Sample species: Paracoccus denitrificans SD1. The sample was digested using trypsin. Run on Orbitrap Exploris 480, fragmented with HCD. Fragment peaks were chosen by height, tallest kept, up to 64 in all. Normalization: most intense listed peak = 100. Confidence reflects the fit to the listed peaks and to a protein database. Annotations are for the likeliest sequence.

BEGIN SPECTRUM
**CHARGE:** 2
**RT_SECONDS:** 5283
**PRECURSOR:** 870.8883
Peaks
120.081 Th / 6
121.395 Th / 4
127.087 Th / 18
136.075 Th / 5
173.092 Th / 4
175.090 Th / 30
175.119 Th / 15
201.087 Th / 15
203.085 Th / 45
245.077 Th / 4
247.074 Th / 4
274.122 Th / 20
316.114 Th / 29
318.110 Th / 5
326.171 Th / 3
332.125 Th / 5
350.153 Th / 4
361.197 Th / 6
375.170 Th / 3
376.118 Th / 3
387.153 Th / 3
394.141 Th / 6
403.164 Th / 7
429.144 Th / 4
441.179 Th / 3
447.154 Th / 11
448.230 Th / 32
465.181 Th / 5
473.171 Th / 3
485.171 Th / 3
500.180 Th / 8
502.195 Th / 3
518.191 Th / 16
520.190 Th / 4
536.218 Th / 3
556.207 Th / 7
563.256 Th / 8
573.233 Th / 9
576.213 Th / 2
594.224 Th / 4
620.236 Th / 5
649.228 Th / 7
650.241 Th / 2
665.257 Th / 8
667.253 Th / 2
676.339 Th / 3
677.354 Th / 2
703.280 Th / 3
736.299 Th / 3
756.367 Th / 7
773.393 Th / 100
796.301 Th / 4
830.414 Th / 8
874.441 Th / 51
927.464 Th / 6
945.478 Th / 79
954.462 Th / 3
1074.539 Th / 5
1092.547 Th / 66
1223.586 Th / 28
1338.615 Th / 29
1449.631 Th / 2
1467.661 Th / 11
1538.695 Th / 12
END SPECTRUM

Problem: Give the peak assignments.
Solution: 175.119 [y1+]; 361.197 [y2+]; 448.230 [y3+]; 563.256 [y4+]; 676.339 [y5+]; 773.393 [y6+]; 874.441 [y7+]; 945.478 [y8+]; 1092.547 [y9+]; 1223.586 [y10+]; 1338.615 [y11+]; 1467.661 [y12+]; 1538.695 [y13+]; 203.085 [b2+]; 274.122 [b3+]; 403.164 [b4+]; 518.191 [b5+]; 649.228 [b6+]; 796.301 [b7+]; 756.367 [y6-NH3+]; 927.464 [y8-H2O+]; 1074.539 [y9-H2O+]; 500.180 [b5-H2O+]; 175.090 [a2+]; 375.170 [a4+]; 173.092 [internal AT]; 201.087 [internal AE]; 245.077 [internal ED]; 247.074 [internal DM]; 316.114 [internal AED]; 326.171 [internal PLD]; 332.125 [internal MAE]; 350.153 [internal MFA]; 376.118 [internal EDM]; 394.141 [internal DMF]; 447.154 [internal MAED]; 465.181 [internal DMFA]; 120.081 [imm F]

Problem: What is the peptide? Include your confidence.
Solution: AMAEDMFATPLDSWR [confident, 99%]